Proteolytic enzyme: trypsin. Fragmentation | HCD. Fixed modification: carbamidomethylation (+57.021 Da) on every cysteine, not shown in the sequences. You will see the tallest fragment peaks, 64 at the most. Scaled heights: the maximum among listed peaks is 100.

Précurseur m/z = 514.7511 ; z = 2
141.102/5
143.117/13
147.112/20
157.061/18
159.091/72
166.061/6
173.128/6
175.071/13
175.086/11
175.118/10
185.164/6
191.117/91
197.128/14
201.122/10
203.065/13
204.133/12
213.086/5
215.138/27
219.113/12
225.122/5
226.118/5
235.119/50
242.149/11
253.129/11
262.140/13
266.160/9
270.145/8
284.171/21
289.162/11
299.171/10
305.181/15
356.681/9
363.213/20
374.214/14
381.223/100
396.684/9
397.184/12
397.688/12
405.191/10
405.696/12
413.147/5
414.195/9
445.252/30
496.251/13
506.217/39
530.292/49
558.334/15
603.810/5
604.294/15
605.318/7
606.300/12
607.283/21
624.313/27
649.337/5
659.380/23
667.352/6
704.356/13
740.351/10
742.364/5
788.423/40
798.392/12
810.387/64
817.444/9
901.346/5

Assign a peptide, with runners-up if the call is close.
AFWQDPHK
Chance of being right: 99%

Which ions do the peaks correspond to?
147.112 y1 | 159.091 immonium W | 191.117 a2 | 213.086 internal-DP | 219.113 b2 | 235.119 internal-PH | 266.160 y2-H2O | 284.171 y2 | 363.213 y3-H2O | 381.223 y3 | 397.184 y6-NH3²⁺ | 397.688 y6-NH3²⁺ 13C | 405.191 b3 | 405.696 y6²⁺ | 496.251 y4 | 606.300 y5-H2O | 607.283 y5-NH3 | 624.313 y5 | 810.387 y6
Looks chimeric with: SDIQGLQMHPQTGK/3 at m/z 513.92, with 203.065 b2 | 204.133 y2 | 305.181 y3 | 530.292 y5 | 667.352 y6 | 798.392 y7